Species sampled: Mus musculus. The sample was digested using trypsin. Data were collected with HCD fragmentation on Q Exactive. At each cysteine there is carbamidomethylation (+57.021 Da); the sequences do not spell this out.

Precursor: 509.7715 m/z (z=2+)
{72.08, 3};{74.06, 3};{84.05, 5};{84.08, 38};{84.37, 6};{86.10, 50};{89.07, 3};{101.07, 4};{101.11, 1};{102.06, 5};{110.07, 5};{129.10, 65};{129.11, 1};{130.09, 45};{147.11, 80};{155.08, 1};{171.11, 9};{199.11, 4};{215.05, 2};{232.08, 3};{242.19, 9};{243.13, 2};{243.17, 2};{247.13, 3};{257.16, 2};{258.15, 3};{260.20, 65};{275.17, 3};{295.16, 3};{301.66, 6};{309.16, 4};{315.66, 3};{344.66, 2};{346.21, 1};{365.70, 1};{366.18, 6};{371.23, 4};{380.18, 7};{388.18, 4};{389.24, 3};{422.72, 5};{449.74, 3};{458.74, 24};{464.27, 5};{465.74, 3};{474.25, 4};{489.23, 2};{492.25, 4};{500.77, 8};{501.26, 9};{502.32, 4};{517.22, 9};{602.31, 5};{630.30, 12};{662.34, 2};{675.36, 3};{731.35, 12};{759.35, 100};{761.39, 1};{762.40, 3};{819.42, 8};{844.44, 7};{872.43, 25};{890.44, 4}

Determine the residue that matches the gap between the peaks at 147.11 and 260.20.
Between the peaks lies a gap of 113.09, matching leucine or isoleucine (L/I), for which the residue mass is 113.08.

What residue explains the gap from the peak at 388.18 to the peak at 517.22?
The residue mass of glutamate (E) is 129.04, which matches the gap of 129.04.

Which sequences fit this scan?
ACRELELK (0.99)

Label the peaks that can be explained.
759.35: b_6, 147.11: y_1, 260.20: y_2, 129.10: y_1-H2O, 86.10: imm(L/I), 130.09: y_1-NH3, 84.08: imm(K-NH3), 872.43: b_7, 630.30: b_5, 731.35: a_6, 242.19: y_2-H2O, 501.26: precursor-NH3^2, 517.22: b_4, 500.77: precursor-H2O^2, 380.18: b_6^2, 844.44: a_7, 84.05: imm(E-H2O), 102.06: imm(E), 602.31: a_5, 371.23: y_3-H2O, 388.18: b_3, 502.32: y_4, 474.25: y_7^2, 465.74: y_7-NH3^2, 232.08: b_2, 315.66: b_5^2, 389.24: y_3, 243.17: y_2-NH3, 243.13: internal-EL, 101.11: imm(K)